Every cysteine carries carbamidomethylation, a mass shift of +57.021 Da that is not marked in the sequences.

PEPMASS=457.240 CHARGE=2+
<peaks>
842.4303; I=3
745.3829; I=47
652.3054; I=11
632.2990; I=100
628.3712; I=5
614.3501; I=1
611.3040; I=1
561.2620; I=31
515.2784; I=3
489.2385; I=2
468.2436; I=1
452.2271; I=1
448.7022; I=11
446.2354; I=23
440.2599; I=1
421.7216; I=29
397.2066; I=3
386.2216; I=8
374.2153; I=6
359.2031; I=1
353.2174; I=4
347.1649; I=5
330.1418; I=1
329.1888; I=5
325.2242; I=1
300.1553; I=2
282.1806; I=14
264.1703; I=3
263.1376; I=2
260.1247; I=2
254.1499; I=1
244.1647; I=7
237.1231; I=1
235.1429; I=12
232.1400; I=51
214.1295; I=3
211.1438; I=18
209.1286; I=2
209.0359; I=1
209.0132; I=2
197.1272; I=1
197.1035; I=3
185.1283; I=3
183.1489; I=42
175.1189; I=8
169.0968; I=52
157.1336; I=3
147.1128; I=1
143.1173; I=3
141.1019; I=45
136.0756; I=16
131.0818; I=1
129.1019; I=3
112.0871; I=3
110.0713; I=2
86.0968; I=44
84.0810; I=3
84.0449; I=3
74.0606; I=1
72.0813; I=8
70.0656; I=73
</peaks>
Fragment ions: {"175.1189": "y(1) +R", "232.1400": "y(2) +G", "347.1649": "y(3) +D", "446.2354": "y(4) +V", "561.2620": "y(5) +D", "632.2990": "y(6) +A", "745.3829": "y(7) +I", "842.4303": "y(8) +P", "421.7216": "y(8)++", "169.0968": "b(2) +AP", "282.1806": "b(3) +I", "353.2174": "b(4) +A", "468.2436": "b(5) +D", "214.1295": "y(2)-H2O", "330.1418": "y(3)-NH3", "264.1703": "b(3)-H2O", "141.1019": "a(2)", "325.2242": "a(4)", "157.1336": "int IA-CO", "183.1489": "int PI-CO", "185.1283": "int IA", "211.1438": "int PI", "300.1553": "int IAD", "397.2066": "int PIAD", "611.3040": "int PIADVD", "70.0656": "immonium P", "72.0813": "immonium V", "86.0968": "immonium L/I", "112.0871": "immonium R-NH3"}
Best hit: APIADVDGR (99%)
PTMs: none; Elemental formula: C38H64N12O14; Calculated mass: 912.4665 Da; Bond coverage: 8 of 8; From protein: DNA-directed RNA polymerase subunit beta' (rpoC, A0A9R0U633); Residues: 1034-1042; Protein's organism: Amycolatopsis mediterranei; Observed mass: 912.465 Da; Order not fixed by the main ion series: none

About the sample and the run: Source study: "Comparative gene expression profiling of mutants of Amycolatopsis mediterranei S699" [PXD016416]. Sample species: Amycolatopsis mediterranei S699. Sample conditions: material: cells. Cleaved with trypsin. Tandem mass spectra were obtained on Q Exactive.